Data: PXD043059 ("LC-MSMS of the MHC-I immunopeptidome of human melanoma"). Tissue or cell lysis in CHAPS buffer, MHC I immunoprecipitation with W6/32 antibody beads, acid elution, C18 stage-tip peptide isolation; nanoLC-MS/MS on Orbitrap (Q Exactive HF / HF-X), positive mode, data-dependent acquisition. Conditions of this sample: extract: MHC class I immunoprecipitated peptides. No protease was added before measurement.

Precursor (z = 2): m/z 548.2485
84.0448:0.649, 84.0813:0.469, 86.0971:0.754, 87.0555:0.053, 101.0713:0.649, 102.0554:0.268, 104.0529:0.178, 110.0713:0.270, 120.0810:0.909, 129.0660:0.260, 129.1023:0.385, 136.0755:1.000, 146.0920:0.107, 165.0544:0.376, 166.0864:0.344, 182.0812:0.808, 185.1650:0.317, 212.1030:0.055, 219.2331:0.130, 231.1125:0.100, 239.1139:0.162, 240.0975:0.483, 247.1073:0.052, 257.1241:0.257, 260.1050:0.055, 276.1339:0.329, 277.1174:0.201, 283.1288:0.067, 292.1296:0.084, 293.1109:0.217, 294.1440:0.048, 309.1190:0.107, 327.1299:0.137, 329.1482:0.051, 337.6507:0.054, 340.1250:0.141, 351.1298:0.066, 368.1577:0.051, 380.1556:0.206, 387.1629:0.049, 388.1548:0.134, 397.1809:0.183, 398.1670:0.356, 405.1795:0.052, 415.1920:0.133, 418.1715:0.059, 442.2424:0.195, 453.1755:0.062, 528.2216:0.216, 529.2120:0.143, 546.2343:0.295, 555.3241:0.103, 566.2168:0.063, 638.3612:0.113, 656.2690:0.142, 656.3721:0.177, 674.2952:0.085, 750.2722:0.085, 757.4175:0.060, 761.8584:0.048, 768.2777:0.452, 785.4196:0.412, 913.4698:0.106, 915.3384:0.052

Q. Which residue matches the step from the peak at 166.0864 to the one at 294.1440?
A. The gap is 128.0576, which matches glutamine (Q), residue mass 128.0586.

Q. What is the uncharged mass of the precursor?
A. In daltons, 1094.482, from (m/z − 1.00728) × 2.

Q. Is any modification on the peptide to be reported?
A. No modification to report.

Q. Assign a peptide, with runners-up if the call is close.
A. QQSAMQQQF
Certainty: secure, 99%

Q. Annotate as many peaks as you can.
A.
- 84.0448: Imm-Q-NH3
- 101.0713: a1
- 104.0529: Imm-M
- 120.0810: Imm-F
- 166.0864: y1
- 239.1139: b2-H2O
- 240.0975: b2-NH3
- 257.1241: b2
- 276.1339: y2-H2O
- 277.1174: y2-NH3
- 294.1440: y2
- 327.1299: b3-NH3
- 397.1809: b4-H2O
- 398.1670: b4-NH3
- 405.1795: y3-NH3
- 415.1920: b4
- 528.2216: b5-H2O
- 529.2120: b5-NH3
- 546.2343: b5
- 674.2952: b6

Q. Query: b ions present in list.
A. b2, b4, b5 and b6.